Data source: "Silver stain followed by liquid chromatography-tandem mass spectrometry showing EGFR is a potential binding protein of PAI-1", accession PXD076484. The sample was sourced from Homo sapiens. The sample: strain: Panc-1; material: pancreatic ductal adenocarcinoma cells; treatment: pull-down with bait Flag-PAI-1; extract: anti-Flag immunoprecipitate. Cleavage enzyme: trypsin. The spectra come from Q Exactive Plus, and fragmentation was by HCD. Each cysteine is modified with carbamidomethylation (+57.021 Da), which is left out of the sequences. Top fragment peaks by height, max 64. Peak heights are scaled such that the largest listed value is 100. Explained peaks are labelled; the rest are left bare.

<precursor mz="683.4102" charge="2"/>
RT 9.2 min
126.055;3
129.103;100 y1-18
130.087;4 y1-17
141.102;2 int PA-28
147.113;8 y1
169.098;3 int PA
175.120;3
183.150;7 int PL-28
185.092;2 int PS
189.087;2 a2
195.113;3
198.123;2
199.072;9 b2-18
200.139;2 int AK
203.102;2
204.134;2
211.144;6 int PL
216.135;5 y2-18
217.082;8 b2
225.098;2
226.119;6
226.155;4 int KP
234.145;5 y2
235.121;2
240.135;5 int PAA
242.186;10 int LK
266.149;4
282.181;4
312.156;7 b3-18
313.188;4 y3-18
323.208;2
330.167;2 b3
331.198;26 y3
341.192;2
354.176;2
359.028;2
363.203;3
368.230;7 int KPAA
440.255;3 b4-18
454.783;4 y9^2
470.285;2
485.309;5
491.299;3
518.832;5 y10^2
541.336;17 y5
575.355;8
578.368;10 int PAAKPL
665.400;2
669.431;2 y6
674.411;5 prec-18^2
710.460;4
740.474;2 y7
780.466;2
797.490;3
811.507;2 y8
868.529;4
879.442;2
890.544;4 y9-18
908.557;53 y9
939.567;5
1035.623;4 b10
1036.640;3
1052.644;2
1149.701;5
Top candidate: ESLKPAAKPLPSK - very high
Mods: none
Monoisotopic mass: 1364.8028 Da
Precursor mass error: +2.3 ppm
Intensity explained: 78%
Protein: Microtubule-associated protein 1B (MAP1B, P46821)
Organism: Homo sapiens
Measured neutral mass: 1364.806 Da